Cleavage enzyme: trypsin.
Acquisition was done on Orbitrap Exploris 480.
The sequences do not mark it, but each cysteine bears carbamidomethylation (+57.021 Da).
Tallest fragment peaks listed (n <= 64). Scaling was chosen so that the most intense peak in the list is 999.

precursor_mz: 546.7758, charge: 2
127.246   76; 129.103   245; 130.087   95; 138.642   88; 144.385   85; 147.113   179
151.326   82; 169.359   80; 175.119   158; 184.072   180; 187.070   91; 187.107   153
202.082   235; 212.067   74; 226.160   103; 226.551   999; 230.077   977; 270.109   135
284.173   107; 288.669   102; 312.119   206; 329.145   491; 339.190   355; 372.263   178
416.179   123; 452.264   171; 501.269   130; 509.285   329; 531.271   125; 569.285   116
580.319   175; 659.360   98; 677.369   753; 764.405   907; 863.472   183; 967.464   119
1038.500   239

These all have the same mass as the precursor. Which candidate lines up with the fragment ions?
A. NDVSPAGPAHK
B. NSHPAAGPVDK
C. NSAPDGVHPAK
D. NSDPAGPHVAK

Answer: A (NDVSPAGPAHK).

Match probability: 0.99
Interpreted peaks:
y1-H2O 129.103
y1-NH3 130.087
y1 147.113
internal VS 187.107
a2 202.082
b2-H2O 212.067
b2 230.077
y2 284.173
b3-NH3 312.119
b3 329.145
y7(2+) 339.190
b4 416.179
y4 452.264
y5 509.285
internal PAGPAH 531.271
y6 580.319
y7 677.369
y8 764.405
y9 863.472